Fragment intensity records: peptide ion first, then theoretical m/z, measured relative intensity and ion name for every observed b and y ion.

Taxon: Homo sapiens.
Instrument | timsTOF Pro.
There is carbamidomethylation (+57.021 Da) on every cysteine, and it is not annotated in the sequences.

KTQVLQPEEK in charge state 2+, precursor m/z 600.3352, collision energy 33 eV
457.277; 323 b4
502.251; 530 y4
570.361; 408 b5
630.309; 329 y5
698.420; 1000 b6
743.393; 293 y6
795.472; 732 b7
842.462; 439 y7
924.515; 591 b8
970.520; 665 y8
1053.557; 159 b9
1071.568; 494 y9

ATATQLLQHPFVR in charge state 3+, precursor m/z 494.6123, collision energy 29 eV
345.177; 864 b4
421.256; 644 y3
448.759; 1000 y7^2
473.235; 949 b5
505.301; 949 y8^2
518.309; 881 y4
531.291; 432 b10^2
569.330; 559 y9^2
586.320; 780 b6
655.367; 966 y5
655.372; 975 y11^2
783.426; 737 y6
896.510; 678 y7
1009.594; 720 y8
1137.653; 178 y9

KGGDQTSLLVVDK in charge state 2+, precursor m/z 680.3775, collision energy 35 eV
262.140; 544 y2
358.172; 765 b4
361.208; 654 y3
460.277; 603 y4
587.278; 419 b6
674.310; 434 b7
773.477; 772 y7
787.394; 147 b8
874.524; 485 y8
900.479; 625 b9
999.547; 1000 b10
1002.583; 412 y9
1098.615; 721 b11
1174.631; 162 y11
1213.642; 478 b12

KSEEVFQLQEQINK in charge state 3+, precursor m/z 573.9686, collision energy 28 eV
261.156; 332 y2
374.240; 361 y3
502.298; 239 y4
545.282; 214 b9^2
573.288; 1000 b5
609.804; 639 b10^2
631.341; 146 y5
720.356; 357 b6
759.400; 132 y6
848.415; 268 b7
872.484; 279 y7
961.499; 225 b8
1000.542; 161 y8

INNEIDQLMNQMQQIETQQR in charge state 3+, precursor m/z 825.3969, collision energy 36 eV
471.220; 505 b4
532.284; 485 y4
581.288; 1000 y9^2
584.304; 165 b5
661.326; 438 y5
699.331; 634 b6
774.410; 454 y6
827.389; 191 b7
902.469; 562 y7
940.473; 222 b8
1030.528; 428 y8
1071.514; 402 b9
1161.568; 165 y9
1185.557; 376 b10
1313.615; 253 b11

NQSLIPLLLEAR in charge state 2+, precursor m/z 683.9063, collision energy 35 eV
246.156; 234 y2
330.141; 167 b3
375.199; 139 y3
443.225; 152 b4
556.309; 189 b5
601.367; 249 y5
714.451; 161 y6
766.446; 75 b7
811.504; 1000 y7
924.588; 129 y8
1037.672; 129 y9
1124.704; 99 y10

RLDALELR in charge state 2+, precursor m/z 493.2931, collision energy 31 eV
270.192; 512 b2
288.203; 517 y2
385.219; 479 b3
456.257; 340 b4
530.330; 583 y4
569.341; 847 b5
601.367; 1000 y5
698.383; 847 b6
716.394; 627 y6
811.467; 440 b7
829.478; 263 y7

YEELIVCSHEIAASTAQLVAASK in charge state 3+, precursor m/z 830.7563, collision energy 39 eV
234.145; 474 y2
293.113; 187 b2
376.219; 438 y4
422.156; 672 b3
488.277; 275 y10^2
535.240; 860 b4
588.372; 363 y6
630.782; 556 b10^2
648.324; 292 b5
687.324; 211 b11^2
716.430; 479 y7
722.842; 860 b12^2
747.392; 327 b6
787.467; 275 y8
801.877; 556 b14^2
872.438; 597 y17^2
888.515; 597 y9
921.973; 1000 y18^2
975.547; 503 y10
978.515; 614 y19^2
1035.057; 988 y20^2
1046.584; 503 y11
1099.578; 427 y21^2
1117.621; 211 y12
1164.099; 246 y22^2
1260.557; 222 b10

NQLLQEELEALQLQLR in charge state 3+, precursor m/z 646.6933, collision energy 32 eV
243.109; 363 b2
385.748; 626 y6^2
416.262; 616 y3
529.346; 1000 y4
597.336; 695 b5
657.404; 716 y5
726.378; 374 b6
770.488; 368 y6
841.525; 311 y7
855.421; 647 b7
968.505; 284 b8
970.568; 432 y8
1083.652; 295 y9

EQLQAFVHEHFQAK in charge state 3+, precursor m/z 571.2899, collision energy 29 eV
346.208; 437 y3
371.193; 268 b3
493.277; 355 y4
498.257; 809 y8^2
571.791; 503 y9^2
607.309; 1000 y10^2
610.296; 519 b10^2
630.336; 312 y5
671.339; 475 y11^2
717.357; 432 b6
727.881; 361 y12^2
759.378; 601 y6
896.437; 738 y7
1142.574; 486 y9

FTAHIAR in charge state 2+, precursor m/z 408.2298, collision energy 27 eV
359.240; 386 y3
457.219; 462 b4
496.299; 371 y4
567.336; 1000 y5
668.384; 700 y6

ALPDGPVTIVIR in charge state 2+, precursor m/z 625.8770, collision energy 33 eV
387.271; 715 y3
500.355; 460 y4
601.403; 355 y5
700.472; 560 y6
797.524; 495 y7
854.546; 1000 y8
969.573; 845 y9
1066.625; 55 y10

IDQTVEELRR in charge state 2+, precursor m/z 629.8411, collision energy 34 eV
444.304; 173 y3
458.225; 503 b4
557.293; 576 b5
573.347; 583 y4
686.336; 475 b6
702.389; 446 y5
801.458; 1000 y6
815.378; 540 b7
902.505; 482 y7
928.462; 101 b8
1030.564; 655 y8
1084.563; 410 b9
1145.591; 295 y9